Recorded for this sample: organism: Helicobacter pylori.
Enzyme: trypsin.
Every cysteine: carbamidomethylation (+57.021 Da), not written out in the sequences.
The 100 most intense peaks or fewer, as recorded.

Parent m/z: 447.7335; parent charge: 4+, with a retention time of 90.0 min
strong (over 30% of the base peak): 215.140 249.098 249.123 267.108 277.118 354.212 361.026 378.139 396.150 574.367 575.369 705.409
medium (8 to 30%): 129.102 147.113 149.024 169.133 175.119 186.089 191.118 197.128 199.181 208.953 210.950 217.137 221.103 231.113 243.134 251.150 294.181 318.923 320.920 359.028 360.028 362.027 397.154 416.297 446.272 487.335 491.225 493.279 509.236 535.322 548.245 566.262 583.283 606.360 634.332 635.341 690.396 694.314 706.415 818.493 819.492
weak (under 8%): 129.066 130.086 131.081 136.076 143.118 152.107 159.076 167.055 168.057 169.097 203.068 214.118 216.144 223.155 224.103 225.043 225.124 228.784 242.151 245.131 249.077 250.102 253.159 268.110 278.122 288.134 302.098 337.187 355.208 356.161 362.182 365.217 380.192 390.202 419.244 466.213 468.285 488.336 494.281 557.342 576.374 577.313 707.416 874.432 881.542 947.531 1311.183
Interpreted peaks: 574.367 (y5+); 396.150 (b3+); 705.409 (y6+); 575.369 (y5+ 13C); 267.108 (b2+); 378.139 (b3-H2O+); 249.098 (b2-H2O+); 818.493 (y7+); 706.415 (y6+ 13C); 487.335 (y4+); 819.492 (y7+ 13C); 147.113 (y1+); 416.297 (y3+); 694.314 (b6+); 566.262 (b5+); 129.102 (y1-H2O+); 509.236 (b4+); 397.154 (b3+ 13C); 548.245 (b5-H2O+); 491.225 (b4-H2O+); 947.531 (y8+); 488.336 (y4+ 13C); 707.416 (y6+ 13C2); 390.202 (FEL internal); 362.182 (HEL-H2O internal); 576.374 (y5+ 13C2); 557.342 (y5-NH3+); 268.110 (b2+ 13C); 380.192 (HEL internal); 250.102 (b2-H2O+ 13C); 130.086 (y1-NH3+)
Hits:
* EHELGQFELMSALRK	99%
Mods: none | Chemical formula: C78H126N22O24S | Calculated monoisotopic mass: 1786.9036 Da | Precursor error: +0.7 ppm | Bonds covered: 12 of 14 | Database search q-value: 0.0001 | Order not shown by the fragments: E1-H2, L13-R14